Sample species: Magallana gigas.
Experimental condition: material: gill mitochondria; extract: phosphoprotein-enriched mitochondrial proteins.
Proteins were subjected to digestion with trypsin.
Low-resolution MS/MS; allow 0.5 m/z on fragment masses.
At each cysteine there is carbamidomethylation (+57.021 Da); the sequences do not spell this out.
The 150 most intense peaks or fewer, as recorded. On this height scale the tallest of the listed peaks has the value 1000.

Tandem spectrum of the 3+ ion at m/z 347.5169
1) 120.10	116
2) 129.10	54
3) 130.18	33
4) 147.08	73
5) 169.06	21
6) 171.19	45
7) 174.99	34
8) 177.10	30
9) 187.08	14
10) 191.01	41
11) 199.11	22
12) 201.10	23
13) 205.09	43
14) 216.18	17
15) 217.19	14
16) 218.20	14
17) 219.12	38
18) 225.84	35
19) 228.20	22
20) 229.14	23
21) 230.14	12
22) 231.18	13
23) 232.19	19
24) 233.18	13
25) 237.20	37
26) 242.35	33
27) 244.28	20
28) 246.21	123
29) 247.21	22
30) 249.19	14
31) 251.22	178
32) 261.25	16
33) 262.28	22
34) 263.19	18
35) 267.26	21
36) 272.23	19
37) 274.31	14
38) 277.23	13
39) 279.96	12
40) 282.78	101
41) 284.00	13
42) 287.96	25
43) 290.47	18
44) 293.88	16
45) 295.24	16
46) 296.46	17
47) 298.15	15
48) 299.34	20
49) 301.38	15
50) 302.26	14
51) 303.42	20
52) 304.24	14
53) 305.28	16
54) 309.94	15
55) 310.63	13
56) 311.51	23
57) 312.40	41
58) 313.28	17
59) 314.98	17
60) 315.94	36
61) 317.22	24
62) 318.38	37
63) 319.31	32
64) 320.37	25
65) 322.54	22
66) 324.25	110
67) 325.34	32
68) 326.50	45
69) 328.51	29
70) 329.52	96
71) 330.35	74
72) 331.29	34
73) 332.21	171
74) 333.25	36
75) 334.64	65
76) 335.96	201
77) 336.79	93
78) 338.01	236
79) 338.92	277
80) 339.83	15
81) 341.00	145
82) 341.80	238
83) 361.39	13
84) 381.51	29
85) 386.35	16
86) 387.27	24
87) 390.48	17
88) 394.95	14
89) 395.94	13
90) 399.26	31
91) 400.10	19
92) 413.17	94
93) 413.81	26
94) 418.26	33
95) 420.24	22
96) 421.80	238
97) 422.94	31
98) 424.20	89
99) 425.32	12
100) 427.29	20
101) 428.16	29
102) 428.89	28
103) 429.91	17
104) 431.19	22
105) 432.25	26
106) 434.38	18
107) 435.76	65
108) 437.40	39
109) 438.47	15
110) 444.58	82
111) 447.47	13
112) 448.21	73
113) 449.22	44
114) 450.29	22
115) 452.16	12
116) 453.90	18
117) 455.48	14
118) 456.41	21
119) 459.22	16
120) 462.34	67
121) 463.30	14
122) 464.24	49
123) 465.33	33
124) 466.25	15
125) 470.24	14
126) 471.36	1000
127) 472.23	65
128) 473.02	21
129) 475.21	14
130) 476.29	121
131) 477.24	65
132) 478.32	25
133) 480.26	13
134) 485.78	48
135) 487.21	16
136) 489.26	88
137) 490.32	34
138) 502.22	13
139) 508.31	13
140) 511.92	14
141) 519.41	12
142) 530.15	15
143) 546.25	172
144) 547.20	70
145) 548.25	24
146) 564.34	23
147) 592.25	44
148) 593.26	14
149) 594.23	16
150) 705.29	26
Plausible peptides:
1. VVHIDESNK (99%)
Chemical formula: C44H73N13O16 | Matched intensity: 28% | Bonds covered: 6 of 8 | Observed mass: 1039.529 Da
Labelled peaks: 471.36 is y8++, 341.80 is precursor-H2O+++, 421.80 is y7++, 546.25 is b5-H2O, 282.78 is b5++, 147.08 is y1, 547.20 is b5-H2O 13C, 592.25 is y5, 705.29 is y6, 564.34 is b5, 199.11 is b2, 593.26 is y5 13C